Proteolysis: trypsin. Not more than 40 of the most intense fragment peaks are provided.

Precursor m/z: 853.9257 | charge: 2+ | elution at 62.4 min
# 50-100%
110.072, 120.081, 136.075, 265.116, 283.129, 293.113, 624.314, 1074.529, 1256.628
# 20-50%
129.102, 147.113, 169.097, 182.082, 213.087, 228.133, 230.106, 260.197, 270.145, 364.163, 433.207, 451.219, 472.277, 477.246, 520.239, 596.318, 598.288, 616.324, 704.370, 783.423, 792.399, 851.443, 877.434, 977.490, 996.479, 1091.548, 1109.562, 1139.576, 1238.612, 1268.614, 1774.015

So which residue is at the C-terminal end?
Tyrosine [Y].

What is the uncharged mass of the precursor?
Neutral mass = 2 × (m/z − 1.00728) = 1705.837 Da.

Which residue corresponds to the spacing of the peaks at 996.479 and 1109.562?
The residue mass of leucine or isoleucine (L/I) is 113.084, which matches the gap of 113.083.

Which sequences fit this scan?
1. EYLNLPEHIFPATY (0.98)

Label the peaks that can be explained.
110.072 -> immonium H | 120.081 -> immonium F | 136.075 -> immonium Y | 169.097 -> int PA | 182.082 -> y1 | 228.133 -> int LN | 265.116 -> a2 | 270.145 -> int PAT | 283.129 -> y2 | 293.113 -> b2 | 364.163 -> int PEH | 433.207 -> y4-H2O | 451.219 -> y4 | 477.246 -> int LPEH | 520.239 -> b4 | 598.288 -> y5 | 624.314 -> int PEHIF | 996.479 -> b8 | 1074.529 -> y9 | 1091.548 -> b9-H2O | 1109.562 -> b9 | 1238.612 -> b10-H2O | 1256.628 -> b10

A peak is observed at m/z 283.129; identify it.
The peak at m/z 283.129 belongs to y2, i.e. the last 2 residues (TY), charge 1+.

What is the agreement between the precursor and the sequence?
The m/z calculates to 853.9249, so the error is +1.0 ppm.

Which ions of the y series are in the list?
y1, y2, y4, y5 and y9.

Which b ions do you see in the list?
b2, b4, b8, b9 and b10.